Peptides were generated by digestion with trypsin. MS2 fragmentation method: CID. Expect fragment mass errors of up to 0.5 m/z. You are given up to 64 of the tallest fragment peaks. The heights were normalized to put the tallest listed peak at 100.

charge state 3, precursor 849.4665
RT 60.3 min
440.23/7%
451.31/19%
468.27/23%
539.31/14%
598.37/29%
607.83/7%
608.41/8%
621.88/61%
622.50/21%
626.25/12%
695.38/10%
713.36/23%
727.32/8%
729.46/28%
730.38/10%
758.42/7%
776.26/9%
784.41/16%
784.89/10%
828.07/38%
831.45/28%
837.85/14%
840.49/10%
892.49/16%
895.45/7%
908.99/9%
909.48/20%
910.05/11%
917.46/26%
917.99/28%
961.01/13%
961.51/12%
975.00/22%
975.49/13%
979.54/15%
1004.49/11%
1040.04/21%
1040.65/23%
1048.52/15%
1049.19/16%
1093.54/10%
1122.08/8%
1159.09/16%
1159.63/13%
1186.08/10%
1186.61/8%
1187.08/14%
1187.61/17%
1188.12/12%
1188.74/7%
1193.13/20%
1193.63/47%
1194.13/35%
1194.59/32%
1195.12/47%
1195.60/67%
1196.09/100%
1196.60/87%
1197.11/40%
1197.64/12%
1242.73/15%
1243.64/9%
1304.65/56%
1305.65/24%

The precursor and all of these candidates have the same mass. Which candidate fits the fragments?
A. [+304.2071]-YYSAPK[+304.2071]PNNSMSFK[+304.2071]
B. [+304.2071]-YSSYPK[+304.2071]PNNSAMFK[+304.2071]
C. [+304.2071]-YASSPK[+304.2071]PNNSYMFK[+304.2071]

Answer: C

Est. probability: 99%
Peak annotations: b6(2+) = 621.88 | y8 = 1304.65 | b10(2+) = 828.07 | y2 = 598.37 | y10(2+) = 917.99 | y3 = 729.46 | y8 isotope = 1305.65 | b4 = 713.36 | b1 = 468.27 | b12(2+) = 975.00 | b11(2+) = 909.48 | y1 = 451.31 | y4 = 892.49 | b9(2+) = 784.41 | y5 = 979.54 | b6 = 1242.73 | b13(2+) = 1048.52 | b2 = 539.31 | y11(2+) = 961.01 | b3 = 626.25 | y12(2+) = 1004.49 | b4-H2O = 695.38 | y6 = 1093.54 | y3 isotope = 730.38 | b6 isotope = 1243.64 | b3-H2O = 608.41 | b8(2+) = 727.32 | a1 = 440.23